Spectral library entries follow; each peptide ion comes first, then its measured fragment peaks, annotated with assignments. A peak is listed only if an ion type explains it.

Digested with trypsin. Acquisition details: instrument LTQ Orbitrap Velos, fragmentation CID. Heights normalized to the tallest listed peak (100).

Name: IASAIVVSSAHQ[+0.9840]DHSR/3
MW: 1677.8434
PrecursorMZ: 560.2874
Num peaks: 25
157.133 2 a2
185.128 5 b2
254.150 2 b3-H2O
272.159 1 b3
325.186 4 b4-H2O
343.197 3 b4
390.672 1 y6++
399.210 2 y3
426.190 2 y7++
428.285 2 a5
438.271 5 b5-H2O
456.281 6 b5
469.707 5 y8++
498.914 5 y14+++
513.224 7 y9++
537.339 3 b6-H2O
612.291 35 y11++
632.319 1 b13-NH3++
654.423 1 b7
668.833 21 y12++
704.352 10 y13++
738.862 4 y14-H2O++
747.868 100 y14++
774.381 5 y15-H2O++
783.386 17 y15++
Assignment confidence: 95%

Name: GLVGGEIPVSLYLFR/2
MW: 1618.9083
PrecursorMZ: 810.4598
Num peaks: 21
322.188 3 y2
435.271 5 y3
495.255 6 b6-H2O
513.267 10 b6
608.339 15 b7-H2O
626.350 60 b7
675.874 6 y12++
711.419 3 y5
725.410 11 y13++
773.443 5 y14-NH3++
798.454 7 y6
822.478 3 b9
909.502 2 b10
994.571 100 y8
1022.601 6 b11
1107.657 17 y9
1185.658 3 b12
1236.708 3 y10
1293.718 4 y11
1350.743 6 y12
1445.813 2 b14
Assignment confidence: 99%

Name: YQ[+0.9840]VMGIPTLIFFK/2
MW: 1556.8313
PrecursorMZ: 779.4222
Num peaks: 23
265.118 5 a2
293.113 13 b2
294.179 1 y2
392.181 17 b3
401.221 3 int VMGI
441.249 10 y3
495.228 3 a4
523.221 8 b4
554.333 3 y4
580.241 5 b5
633.369 9 y11++
665.331 8 a6
675.317 7 b6-H2O
693.327 62 b6
865.518 100 y7
978.603 8 y8
1004.510 2 b9
1035.623 33 y9
1117.597 7 b10
1166.663 19 y10
1264.660 2 b11
1265.731 13 y11
1411.731 1 b12
Assignment confidence: 95%

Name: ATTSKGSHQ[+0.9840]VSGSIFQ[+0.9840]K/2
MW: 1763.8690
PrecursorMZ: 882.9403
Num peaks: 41
343.161 9 b4-H2O
423.223 28 y3
489.266 8 b5
528.276 8 b6-H2O
536.307 9 y4
546.286 7 b6
623.340 8 y5
633.320 13 b7
662.829 7 b14-H2O++
671.832 6 b14++
680.361 22 y6
702.858 20 y13++
737.363 9 y14-H2O++
745.366 12 b15++
746.374 29 y14++
749.377 8 y7-H2O
752.364 7 b8-H2O
767.393 65 y7
770.379 25 b8
787.890 11 y15-H2O++
796.898 33 y15++
800.883 29 b16-H2O++
809.888 69 b16++
847.419 9 y16++
866.454 48 y8
899.419 20 b9
980.481 12 b10-H2O
995.504 25 y9
998.491 50 b10
1067.512 6 b11-H2O
1085.527 13 b11
1132.564 30 y10
1142.539 6 b12
1219.594 20 y11
1229.579 9 b13
1258.599 9 y12-H2O
1276.615 100 y12
1324.642 12 b14-H2O
1342.656 29 b14
1404.714 5 y13
1489.722 19 b15
Assignment confidence: 99%